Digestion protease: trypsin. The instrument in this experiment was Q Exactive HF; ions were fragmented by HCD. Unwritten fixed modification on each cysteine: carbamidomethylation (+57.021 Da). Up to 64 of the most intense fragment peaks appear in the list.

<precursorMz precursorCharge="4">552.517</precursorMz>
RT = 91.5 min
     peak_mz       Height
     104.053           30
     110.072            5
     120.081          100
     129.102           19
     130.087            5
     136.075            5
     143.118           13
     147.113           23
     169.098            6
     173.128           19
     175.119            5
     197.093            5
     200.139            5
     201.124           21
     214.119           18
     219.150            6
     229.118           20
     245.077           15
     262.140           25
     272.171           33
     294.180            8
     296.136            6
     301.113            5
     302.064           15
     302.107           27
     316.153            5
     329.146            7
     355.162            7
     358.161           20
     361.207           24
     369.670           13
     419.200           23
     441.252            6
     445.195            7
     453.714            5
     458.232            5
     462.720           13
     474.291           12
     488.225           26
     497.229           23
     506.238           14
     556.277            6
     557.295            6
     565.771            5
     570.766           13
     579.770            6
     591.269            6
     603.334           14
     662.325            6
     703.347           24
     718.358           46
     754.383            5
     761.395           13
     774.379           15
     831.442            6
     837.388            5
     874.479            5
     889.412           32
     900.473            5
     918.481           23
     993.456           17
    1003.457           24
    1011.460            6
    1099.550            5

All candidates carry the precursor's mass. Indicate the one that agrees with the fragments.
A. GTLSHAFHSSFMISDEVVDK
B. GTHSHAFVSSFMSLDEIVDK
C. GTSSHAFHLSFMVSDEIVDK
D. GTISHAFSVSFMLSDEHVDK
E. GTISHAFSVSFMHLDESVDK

Result: B, GTHSHAFVSSFMSLDEIVDK. Count of matched b and y ions: 3 for A, 18 for B, 8 for C, 4 for D and 4 for E.

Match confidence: secure, 99%
Peak labels: Imm-F 120.081 | y6 718.358 | Imm-M 104.053 | y2 262.140 | y3 361.207 | y8 918.481 | b14(3+) 497.229 | b8(2+) 419.200 | y1 147.113 | int(SL) 201.124 | int(LD) 229.118 | int(LDE) 358.161 | int(SL-CO) 173.128 | y1-H2O 129.102 | b10-H2O 993.456 | int(DE) 245.077 | b10(2+) 506.238 | y5 603.334 | b11-H2O(2+) 570.766 | b7(2+) 369.670 | b9(2+) 462.720 | y4 474.291 | int(SLDE) 445.195 | y7 831.442 | b6 591.269 | b10 1011.460 | b3 296.136 | b11(2+) 579.770 | y1-NH3 130.087 | Imm-H 110.072 | y8-H2O 900.473 | b8 837.388 | b9-H2O(2+) 453.714